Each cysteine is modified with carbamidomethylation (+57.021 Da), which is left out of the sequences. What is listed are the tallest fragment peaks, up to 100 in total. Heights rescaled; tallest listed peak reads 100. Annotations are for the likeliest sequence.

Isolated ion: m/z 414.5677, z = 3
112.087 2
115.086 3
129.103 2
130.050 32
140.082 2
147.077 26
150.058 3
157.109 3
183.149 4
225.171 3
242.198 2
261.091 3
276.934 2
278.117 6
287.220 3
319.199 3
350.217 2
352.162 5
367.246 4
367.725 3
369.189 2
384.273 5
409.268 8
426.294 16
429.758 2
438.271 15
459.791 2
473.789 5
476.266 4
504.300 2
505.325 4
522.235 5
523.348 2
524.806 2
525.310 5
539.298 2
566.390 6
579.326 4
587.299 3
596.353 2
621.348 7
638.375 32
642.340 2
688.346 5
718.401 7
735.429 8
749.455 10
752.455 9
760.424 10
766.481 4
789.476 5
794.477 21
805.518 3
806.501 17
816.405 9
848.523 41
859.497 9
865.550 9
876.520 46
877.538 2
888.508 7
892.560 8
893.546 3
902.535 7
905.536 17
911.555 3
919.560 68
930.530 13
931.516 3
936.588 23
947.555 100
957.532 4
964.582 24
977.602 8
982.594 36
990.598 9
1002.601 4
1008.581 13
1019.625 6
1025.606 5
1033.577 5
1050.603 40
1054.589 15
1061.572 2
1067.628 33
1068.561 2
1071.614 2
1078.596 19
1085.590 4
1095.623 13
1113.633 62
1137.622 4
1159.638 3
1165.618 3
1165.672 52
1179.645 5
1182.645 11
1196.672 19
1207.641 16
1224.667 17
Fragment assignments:
- y1, 147.08
- y2, 278.12
- y7, 816.41
- y9, 1085.59
- b3, 426.29
- b4, 523.35
- b5, 638.38
- b6, 794.48
- b7, 893.55
- b8, 964.58
- b9, 1095.62
- y1-NH3, 130.05
- y2-NH3, 261.09
- y5-NH3, 587.30
- y9-NH3, 1068.56
- b3-NH3, 409.27
- b5-NH3, 621.35
- b7-NH3, 876.52
- b7-H2O^2, 438.27
- b8-NH3, 947.56
- b8-H2O^2, 473.79
- b9-NH3, 1078.60
- a2, 242.20
- a6, 766.48
- a7, 865.55
- a8, 936.59
- a9, 1067.63
- internal LRP, 367.25
- internal RPD, 369.19
- internal PDRVA, 539.30
- R-NH3 immonium, 112.09
Match: RLRPDRVAMQ, probability 99%
PTMs: none; Theoretical neutral mass: 1240.6823 Da; Precursor error: -0.8 ppm; Matched intensity: 41%; Backbone bonds with an ion: 8 of 9; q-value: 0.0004; Protein: Probable aconitate hydratase, mitochondrial (aco-2, P34455); Residues: 87-96; Termini: one end was not made by the enzyme; Stretches of unproven order: L2-R3

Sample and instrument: Taxonomy: Caenorhabditis elegans. The sample: strain: syp-4::ha(ie29); gfp::cosa-1(meIs8); genotype: HA-tagged SYP-4, GFP-tagged COSA-1; material: meiotic nuclei from germline; time: young adult (48 hours after L1); medium: peptone-enriched nematode growth medium with E. coli OP50; treatment: bait: anti-HA antibody (SYP-4::HA); extract: anti-HA immunoprecipitation, in-gel digestion. Proteins were proteolysed with chymotrypsin.